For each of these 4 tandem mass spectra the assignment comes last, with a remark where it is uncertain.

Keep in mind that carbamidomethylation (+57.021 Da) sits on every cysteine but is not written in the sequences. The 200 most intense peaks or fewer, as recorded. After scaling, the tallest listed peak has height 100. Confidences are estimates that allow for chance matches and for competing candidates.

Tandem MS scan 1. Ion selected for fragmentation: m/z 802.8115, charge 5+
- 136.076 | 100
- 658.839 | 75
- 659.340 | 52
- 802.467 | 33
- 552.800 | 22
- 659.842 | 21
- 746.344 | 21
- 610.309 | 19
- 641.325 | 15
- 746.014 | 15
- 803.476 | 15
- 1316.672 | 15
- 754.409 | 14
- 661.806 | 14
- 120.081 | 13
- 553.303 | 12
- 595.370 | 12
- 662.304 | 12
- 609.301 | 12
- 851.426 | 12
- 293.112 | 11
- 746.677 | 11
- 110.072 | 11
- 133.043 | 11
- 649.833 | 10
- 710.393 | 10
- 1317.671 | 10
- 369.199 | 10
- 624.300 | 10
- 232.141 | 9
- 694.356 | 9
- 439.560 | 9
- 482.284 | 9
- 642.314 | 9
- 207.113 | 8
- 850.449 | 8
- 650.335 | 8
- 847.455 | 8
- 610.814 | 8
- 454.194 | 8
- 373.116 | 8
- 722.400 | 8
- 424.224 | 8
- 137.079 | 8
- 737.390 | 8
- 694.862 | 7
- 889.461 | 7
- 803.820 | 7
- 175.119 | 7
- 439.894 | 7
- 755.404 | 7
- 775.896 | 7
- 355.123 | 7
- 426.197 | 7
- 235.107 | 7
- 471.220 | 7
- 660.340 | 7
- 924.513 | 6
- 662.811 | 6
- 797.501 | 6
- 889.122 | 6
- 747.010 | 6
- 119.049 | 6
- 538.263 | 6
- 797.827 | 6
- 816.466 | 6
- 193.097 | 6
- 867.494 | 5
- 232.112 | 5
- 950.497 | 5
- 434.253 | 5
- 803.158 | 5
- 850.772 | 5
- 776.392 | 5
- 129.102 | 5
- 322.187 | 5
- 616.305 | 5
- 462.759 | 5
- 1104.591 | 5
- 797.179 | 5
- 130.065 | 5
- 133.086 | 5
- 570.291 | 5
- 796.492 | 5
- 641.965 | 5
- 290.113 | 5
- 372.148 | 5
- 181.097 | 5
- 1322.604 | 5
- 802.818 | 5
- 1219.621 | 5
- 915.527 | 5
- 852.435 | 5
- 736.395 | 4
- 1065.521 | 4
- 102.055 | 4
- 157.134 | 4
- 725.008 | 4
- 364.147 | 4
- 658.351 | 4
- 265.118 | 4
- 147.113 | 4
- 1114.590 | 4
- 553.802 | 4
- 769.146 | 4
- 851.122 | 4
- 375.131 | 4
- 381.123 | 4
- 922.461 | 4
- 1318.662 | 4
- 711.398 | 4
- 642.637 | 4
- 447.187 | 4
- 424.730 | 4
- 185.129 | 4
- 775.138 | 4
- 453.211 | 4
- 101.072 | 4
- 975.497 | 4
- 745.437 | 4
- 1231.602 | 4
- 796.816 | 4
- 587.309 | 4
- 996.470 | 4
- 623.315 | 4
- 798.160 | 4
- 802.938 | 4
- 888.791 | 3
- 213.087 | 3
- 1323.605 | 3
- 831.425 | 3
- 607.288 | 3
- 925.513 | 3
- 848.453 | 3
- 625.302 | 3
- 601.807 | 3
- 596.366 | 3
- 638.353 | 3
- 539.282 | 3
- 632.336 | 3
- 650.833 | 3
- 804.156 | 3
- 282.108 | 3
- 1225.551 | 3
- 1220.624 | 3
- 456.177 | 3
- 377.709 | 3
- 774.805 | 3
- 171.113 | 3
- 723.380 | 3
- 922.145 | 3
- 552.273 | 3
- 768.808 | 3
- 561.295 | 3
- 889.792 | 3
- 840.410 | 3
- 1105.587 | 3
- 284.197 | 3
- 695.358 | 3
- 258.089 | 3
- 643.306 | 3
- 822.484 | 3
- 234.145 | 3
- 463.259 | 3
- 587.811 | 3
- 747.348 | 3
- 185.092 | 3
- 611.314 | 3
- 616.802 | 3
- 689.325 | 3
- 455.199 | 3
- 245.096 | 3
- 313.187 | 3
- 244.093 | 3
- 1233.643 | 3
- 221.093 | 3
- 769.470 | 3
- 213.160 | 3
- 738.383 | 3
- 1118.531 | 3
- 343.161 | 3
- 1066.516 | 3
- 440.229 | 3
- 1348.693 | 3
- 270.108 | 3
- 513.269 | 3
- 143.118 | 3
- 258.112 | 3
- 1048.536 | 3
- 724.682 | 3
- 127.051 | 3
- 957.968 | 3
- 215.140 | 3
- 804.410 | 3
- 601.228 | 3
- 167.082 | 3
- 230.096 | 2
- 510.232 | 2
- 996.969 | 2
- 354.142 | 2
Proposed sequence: QENVVALLGYCVDGPLRVLAYEYAPN(+0.98)GSLHDILHGR
Probability correct: 98%
Could also be: none
Monoisotopic mass: 4009.0156 Da
Organism: Arabidopsis thaliana
Precursor neutral mass: 4009.021 Da
Order not fixed by the main ion series: Q1-E2, Y10-V12, G14-Y21, G27-L29
Fragment annotation: 175.12 y1, 232.14 y2, 369.20 y3, 482.28 y4, 595.37 y5, 710.39 y6, 847.46 y7, 424.22 y7^2, 1104.59 y10, 552.80 y10^2, 1219.62 y11, 610.31 y11^2, 1316.67 y12, 658.84 y12^2, 439.56 y12^3, 694.36 y13^2, 775.90 y14^2, 840.41 y15^2, 850.45 y23^3, 888.79 y24^3, 258.11 b2, 372.15 b3, 471.22 b4, 570.29 b5, 641.33 b6, 754.41 b7, 867.49 b8, 924.51 b9, 601.81 y11-17^2, 649.83 y12-18^2, 354.14 b3-18, 355.12 b3-17, 453.21 b4-18, 454.19 b4-17, 552.27 b5-18, 623.32 b6-18, 624.30 b6-17, 736.40 b7-18, 737.39 b7-17, 101.07 a1, 143.12 internal VA-28, 157.13 internal AL-28, 171.11 internal VA, 185.09 internal PN(+0.98)-28, 185.13 internal AL, 193.10 internal GY-28, 207.11 internal AY-28, 213.09 internal PN(+0.98), 213.16 internal VL, 221.09 internal GY, 235.11 internal AY, 244.09 internal EN, 265.12 internal YE-28, 270.11 internal DGP, 284.20 internal VAL, 293.11 internal YE, 313.19 internal NVV, 343.16 internal ENV, 375.13 internal CVD, 381.12 internal GYC, 447.19 internal YAPN(+0.98), 456.18 internal YEY, 102.06 E immonium, 110.07 H immonium, 133.04 C(cam) immonium, 136.08 Y immonium, 137.08 Y immonium M+1, 424.73 y7^2 M+1, 439.89 y12^3 M+1, 440.23 y12^3 M+2, 455.20 b4-17 M+1, 553.30 y10^2 M+1, 553.80 y10^2 M+2, 610.81 y11^2 M+1, 611.31 y11^2 M+2, 625.30 b6-17 M+1, 650.34 y12-18^2 M+1, 650.83 y12-18^2 M+2, 659.34 y12^2 M+1, 659.84 y12^2 M+2, 660.34 y12^2 M+3, 694.86 y13^2 M+1, 695.36 y13^2 M+2, 711.40 y6 M+1, 776.39 y14^2 M+1, 848.45 y7 M+1, 889.12 y24^3 M+1, 889.46 y24^3 M+2, 889.79 y24^3 M+3, 925.51 b9 M+1, 1105.59 y10 M+1, 1220.62 y11 M+1, 1317.67 y12 M+1

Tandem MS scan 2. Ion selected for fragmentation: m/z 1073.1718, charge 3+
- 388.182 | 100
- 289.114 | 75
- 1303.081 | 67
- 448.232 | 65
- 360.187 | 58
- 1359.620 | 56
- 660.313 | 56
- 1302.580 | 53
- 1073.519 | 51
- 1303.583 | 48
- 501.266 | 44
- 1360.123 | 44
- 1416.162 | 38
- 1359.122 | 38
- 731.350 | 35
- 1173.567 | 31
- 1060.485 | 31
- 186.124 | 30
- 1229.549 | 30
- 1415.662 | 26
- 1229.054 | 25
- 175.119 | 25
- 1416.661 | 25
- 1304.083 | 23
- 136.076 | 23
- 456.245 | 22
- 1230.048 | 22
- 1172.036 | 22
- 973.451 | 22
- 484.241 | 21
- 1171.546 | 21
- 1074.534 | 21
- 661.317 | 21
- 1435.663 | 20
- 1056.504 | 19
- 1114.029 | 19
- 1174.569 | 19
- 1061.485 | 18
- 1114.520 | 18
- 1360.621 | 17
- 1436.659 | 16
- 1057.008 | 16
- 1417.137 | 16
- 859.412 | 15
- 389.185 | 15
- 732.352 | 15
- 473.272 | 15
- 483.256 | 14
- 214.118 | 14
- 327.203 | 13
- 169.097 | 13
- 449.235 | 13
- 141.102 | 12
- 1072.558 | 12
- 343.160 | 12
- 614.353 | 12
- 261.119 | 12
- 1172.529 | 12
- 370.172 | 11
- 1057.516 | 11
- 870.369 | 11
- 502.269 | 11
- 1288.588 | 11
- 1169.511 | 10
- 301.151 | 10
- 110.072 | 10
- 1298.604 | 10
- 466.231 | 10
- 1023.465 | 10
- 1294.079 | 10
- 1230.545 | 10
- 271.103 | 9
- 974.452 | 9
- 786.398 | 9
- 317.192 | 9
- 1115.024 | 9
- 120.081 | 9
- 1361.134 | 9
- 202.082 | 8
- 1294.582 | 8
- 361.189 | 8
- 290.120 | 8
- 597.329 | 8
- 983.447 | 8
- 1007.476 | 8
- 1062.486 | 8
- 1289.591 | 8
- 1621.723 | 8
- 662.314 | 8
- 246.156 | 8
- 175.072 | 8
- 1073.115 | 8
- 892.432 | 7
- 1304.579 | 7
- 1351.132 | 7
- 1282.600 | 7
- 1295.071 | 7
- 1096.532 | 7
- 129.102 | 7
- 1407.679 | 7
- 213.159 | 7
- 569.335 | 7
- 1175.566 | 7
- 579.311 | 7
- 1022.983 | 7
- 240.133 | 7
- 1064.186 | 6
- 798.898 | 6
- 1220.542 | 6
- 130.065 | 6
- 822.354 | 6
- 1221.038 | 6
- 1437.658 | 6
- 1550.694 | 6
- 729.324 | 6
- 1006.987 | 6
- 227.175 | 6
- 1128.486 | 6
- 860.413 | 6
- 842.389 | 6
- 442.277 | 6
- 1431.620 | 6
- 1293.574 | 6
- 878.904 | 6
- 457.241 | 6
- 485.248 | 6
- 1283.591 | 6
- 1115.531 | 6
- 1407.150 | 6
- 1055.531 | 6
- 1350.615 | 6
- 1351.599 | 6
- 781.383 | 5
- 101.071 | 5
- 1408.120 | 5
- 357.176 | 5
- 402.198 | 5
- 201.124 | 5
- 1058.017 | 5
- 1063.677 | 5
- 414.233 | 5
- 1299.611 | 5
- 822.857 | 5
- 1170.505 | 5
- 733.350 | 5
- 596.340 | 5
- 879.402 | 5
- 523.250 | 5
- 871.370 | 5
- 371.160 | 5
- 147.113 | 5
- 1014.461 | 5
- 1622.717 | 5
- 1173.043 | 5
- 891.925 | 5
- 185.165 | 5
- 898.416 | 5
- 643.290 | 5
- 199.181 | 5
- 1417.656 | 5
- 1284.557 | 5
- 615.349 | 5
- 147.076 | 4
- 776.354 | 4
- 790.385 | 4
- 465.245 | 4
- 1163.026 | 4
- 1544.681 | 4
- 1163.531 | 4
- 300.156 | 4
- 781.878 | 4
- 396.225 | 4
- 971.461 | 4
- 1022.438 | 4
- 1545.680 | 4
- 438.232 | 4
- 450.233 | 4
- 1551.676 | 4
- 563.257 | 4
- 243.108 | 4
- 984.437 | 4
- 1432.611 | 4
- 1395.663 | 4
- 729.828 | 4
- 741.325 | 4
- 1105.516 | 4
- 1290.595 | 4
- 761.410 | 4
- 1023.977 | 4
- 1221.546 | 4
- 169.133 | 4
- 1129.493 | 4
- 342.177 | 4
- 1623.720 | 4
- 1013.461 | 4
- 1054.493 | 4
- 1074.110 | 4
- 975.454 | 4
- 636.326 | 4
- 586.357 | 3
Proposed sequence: none found
Precursor neutral mass: 3216.494 Da

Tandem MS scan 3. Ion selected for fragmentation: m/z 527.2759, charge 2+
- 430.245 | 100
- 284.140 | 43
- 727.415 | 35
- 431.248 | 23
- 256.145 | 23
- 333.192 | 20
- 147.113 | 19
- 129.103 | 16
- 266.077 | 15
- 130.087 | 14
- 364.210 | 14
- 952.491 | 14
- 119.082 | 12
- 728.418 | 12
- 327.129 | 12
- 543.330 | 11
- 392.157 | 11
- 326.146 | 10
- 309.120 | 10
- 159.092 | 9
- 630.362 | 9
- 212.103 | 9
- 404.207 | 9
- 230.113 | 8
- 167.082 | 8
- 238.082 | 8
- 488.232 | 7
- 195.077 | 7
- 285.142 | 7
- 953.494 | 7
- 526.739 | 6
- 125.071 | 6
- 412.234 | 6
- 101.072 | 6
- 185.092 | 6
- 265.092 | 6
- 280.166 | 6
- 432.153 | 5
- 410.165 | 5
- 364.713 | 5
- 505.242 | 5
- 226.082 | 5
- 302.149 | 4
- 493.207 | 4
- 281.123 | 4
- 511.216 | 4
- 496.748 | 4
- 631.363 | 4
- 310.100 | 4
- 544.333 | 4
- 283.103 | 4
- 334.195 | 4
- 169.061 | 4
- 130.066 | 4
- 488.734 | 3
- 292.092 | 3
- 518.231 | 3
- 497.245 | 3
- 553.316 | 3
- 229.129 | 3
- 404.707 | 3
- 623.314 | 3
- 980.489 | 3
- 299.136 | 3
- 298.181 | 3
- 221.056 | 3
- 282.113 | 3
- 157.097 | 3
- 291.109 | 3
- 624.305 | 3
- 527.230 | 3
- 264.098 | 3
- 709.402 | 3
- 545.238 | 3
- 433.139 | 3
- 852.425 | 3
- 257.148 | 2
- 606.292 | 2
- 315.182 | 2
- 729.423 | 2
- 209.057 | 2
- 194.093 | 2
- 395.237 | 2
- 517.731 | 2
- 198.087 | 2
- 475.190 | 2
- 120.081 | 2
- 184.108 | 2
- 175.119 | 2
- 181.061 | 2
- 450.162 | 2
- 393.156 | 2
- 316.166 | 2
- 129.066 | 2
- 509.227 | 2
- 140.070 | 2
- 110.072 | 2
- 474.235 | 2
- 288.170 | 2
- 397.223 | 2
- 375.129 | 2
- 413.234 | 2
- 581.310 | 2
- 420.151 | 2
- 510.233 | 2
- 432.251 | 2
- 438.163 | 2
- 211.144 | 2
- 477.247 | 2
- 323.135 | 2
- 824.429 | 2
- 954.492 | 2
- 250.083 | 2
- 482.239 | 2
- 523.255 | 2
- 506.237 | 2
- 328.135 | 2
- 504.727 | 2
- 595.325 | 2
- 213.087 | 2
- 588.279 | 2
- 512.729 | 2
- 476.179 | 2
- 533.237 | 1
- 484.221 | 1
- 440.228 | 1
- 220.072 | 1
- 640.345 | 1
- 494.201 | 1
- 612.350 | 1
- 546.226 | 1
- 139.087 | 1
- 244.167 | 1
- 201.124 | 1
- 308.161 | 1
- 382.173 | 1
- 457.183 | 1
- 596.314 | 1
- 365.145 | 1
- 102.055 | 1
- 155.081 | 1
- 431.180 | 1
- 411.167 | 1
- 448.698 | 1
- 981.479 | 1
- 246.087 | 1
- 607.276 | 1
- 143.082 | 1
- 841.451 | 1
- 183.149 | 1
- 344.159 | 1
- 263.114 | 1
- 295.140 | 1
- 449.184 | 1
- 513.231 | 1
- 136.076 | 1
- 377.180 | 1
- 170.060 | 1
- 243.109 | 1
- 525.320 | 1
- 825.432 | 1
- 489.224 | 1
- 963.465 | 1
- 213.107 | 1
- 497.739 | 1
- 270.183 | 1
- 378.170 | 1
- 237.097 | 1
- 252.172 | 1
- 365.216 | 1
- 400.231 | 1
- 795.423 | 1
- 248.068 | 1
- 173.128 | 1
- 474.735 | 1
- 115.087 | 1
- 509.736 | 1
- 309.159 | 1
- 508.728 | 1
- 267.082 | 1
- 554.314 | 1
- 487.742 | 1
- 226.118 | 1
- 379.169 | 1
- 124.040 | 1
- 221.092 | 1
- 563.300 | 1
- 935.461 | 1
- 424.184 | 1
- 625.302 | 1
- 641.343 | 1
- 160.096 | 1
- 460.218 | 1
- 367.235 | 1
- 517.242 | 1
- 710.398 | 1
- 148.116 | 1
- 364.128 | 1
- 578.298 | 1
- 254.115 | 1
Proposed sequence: TQN(-17.03)PSLPWK
Probability correct: 40%
Could also be: none
Precursor neutral mass: 1052.537 Da
Fragment annotation: 147.11 y1, 333.19 y2, 430.25 y3, 543.33 y4, 630.36 y5, 727.42 y6, 364.21 y6^2, 824.43 y7, 952.49 y8, 230.11 b2, 327.13 b3, 424.18 b4, 511.22 b5, 624.31 b6, 129.10 y1-18, 130.09 y1-17, 315.18 y2-18, 316.17 y2-17, 412.23 y3-18, 525.32 y4-18, 612.35 y5-18, 709.40 y6-18, 404.21 y7-17^2, 935.46 y8-17, 212.10 b2-18, 213.09 b2-17, 309.12 b3-18, 493.21 b5-18, 606.29 b6-18, 607.28 b6-17, 299.14 a3, 157.10 internal PS-28, 167.08 internal N(-17.03)P-28, 173.13 internal SL-28, 183.15 internal LP-28, 185.09 internal PS, 195.08 internal N(-17.03)P, 198.09 internal QN(-17.03)-28, 201.12 internal SL, 211.14 internal LP, 226.08 internal QN(-17.03), 256.15 internal PW-28, 284.14 internal PW, 323.14 internal QN(-17.03)P, 397.22 internal LPW, 410.17 internal QN(-17.03)PS, 581.31 internal PSLPW, 101.07 Q immonium, 159.09 W immonium, 148.12 y1 M+1, 160.10 W immonium M+1, 213.11 b2-18 M+1, 257.15 internal PW-28 M+1, 285.14 internal PW M+1, 328.14 b3 M+1, 334.20 y2 M+1, 364.71 y6^2 M+1, 365.22 y6^2 M+2, 404.71 y7-17^2 M+1, 411.17 internal QN(-17.03)PS M+1, 413.23 y3-18 M+1, 431.25 y3 M+1, 432.25 y3 M+2, 544.33 y4 M+1, 631.36 y5 M+1, 728.42 y6 M+1, 729.42 y6 M+2, 825.43 y7 M+1, 953.49 y8 M+1, 954.49 y8 M+2

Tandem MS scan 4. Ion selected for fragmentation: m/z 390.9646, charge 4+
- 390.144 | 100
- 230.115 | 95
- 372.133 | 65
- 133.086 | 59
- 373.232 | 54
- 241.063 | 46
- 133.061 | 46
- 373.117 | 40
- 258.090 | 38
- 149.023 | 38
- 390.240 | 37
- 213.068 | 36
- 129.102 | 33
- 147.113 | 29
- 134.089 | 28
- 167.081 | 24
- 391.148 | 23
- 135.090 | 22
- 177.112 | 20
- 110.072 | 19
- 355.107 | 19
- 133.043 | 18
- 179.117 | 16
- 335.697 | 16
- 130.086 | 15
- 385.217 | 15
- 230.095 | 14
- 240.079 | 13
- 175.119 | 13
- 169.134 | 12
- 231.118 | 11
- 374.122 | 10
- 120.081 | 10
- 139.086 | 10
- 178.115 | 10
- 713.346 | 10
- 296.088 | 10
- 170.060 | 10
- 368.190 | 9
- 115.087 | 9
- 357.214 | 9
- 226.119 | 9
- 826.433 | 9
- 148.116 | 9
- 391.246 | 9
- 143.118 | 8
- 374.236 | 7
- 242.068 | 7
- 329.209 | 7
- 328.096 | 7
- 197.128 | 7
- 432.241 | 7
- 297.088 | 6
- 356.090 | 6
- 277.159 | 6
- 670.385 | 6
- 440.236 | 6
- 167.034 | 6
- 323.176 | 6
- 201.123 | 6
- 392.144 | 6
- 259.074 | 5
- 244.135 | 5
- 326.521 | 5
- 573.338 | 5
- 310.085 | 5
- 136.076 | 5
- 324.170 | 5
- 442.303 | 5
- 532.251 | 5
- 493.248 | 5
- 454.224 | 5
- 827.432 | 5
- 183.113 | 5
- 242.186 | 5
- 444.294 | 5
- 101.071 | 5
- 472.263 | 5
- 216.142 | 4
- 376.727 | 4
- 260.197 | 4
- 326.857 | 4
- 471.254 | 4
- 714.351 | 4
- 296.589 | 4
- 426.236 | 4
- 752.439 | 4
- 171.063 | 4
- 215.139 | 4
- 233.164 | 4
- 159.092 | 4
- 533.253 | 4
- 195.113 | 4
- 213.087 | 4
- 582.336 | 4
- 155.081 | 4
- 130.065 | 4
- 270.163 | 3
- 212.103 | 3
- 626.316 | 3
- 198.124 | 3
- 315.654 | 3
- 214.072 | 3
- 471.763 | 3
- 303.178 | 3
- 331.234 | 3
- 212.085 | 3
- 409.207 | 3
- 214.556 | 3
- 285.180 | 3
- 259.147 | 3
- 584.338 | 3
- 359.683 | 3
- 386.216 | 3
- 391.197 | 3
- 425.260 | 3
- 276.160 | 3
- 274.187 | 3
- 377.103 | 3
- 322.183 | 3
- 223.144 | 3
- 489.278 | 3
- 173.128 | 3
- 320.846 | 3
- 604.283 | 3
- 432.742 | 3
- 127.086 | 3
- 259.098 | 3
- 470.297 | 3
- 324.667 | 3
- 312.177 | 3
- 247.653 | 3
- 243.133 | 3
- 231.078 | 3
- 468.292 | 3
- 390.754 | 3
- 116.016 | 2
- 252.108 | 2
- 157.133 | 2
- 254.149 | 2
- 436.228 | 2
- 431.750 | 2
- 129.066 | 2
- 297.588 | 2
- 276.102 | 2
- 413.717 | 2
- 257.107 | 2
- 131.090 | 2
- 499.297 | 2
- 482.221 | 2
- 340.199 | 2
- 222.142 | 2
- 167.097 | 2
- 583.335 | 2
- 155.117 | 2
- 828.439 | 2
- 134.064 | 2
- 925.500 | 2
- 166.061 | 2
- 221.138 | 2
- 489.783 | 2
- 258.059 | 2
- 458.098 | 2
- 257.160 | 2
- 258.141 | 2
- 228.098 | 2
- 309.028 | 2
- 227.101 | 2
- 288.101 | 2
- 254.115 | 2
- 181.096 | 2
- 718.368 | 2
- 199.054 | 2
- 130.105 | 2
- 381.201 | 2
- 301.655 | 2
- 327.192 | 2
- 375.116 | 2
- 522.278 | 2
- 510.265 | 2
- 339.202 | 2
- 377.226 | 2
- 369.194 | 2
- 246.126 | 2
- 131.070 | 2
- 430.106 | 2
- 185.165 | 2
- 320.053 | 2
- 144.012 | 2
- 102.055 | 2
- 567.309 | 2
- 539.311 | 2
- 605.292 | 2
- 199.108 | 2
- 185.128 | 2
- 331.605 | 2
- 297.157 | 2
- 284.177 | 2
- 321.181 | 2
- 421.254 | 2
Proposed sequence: KGAQPGPVLSWHQR
Probability correct: 70%
Could also be: none
Precursor neutral mass: 1559.829 Da
Fragment annotation: 175.12 y1, 303.18 y2, 440.24 y3, 626.32 y4, 713.35 y5, 826.43 y6, 413.72 y6^2, 925.50 y7, 257.16 b3, 385.22 b4, 120.08 b3-18^2, 368.19 b4-17, 101.07 Q immonium, 110.07 H immonium, 159.09 W immonium, 369.19 b4-17 M+1, 714.35 y5 M+1, 827.43 y6 M+1, 828.44 y6 M+2

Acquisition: The sample comes from Arabidopsis thaliana. Conditions of this sample: material: immunoprecipitated protein; extract: immunoprecipitation, tryptic digest. The protease here was trypsin. Which instrument and fragmentation? Q Exactive HF and HCD.